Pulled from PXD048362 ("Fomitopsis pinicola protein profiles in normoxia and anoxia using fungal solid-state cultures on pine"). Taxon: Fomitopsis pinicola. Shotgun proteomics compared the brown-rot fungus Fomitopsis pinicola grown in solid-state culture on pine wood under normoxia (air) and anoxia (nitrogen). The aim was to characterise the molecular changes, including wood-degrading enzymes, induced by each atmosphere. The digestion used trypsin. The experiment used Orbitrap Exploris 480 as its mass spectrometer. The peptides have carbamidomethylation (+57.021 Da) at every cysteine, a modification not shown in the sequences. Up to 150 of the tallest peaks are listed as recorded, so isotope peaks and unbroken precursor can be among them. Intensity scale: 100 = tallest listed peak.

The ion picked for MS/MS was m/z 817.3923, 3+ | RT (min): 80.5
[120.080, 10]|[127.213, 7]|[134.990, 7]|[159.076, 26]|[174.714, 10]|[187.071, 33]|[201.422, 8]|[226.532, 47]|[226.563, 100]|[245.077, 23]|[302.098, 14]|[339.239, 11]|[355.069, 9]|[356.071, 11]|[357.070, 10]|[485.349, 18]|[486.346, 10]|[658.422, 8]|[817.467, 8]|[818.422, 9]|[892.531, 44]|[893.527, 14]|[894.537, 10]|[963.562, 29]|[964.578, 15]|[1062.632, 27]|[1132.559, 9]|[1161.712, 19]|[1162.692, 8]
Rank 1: DADEEAEGDDEIVVAPFYPLKK
P(correct): 0.90
Could also be: none in contention
Mods: none | Theoretical neutral mass: 2449.1537 Da | Cleavages seen: 7 of 21 | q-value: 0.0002 | Order not shown by the fragments: D1-A2, E4-I12, P16-Y18, P19-K22
Peak annotations: Imm-F 120.080 | a_2 159.076 | b_2 187.071 | DE internal 245.077 | b_3 302.098 | PLK internal 339.239 | y_4 485.349 | y_7 892.531 | y_7 M+1 893.527 | y_7 M+2 894.537 | y_8 963.562 | y_9 1062.632 | y_20^2 1132.559 | y_10 1161.712